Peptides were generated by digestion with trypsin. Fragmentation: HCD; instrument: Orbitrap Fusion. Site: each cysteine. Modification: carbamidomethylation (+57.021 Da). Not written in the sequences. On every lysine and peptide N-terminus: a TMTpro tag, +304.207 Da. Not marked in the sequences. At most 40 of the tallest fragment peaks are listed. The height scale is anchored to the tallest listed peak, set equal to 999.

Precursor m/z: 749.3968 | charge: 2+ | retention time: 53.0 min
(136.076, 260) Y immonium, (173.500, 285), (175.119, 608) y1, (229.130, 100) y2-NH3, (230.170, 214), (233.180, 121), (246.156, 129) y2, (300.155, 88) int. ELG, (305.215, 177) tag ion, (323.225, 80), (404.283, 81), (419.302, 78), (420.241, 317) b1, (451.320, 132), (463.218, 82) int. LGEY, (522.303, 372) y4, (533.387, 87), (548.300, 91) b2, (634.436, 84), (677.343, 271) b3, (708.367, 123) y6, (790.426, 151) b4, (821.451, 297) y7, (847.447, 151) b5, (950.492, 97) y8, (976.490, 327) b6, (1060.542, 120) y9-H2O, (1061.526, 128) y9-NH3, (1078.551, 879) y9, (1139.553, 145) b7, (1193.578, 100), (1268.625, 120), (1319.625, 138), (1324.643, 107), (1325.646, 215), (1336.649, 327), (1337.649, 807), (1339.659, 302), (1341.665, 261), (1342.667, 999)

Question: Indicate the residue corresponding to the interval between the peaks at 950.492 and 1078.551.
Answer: Observed 128.059, residue mass 128.059, matched to glutamine (Q).

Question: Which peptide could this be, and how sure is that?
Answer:
1) DQELGEYLAR, probability 99%

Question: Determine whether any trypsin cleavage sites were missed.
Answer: No site was missed.

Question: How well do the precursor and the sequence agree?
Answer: -0.3 ppm, based on a calculated m/z of 749.3971.

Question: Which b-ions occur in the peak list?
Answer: b1, b2, b3, b4, b5, b6 and b7.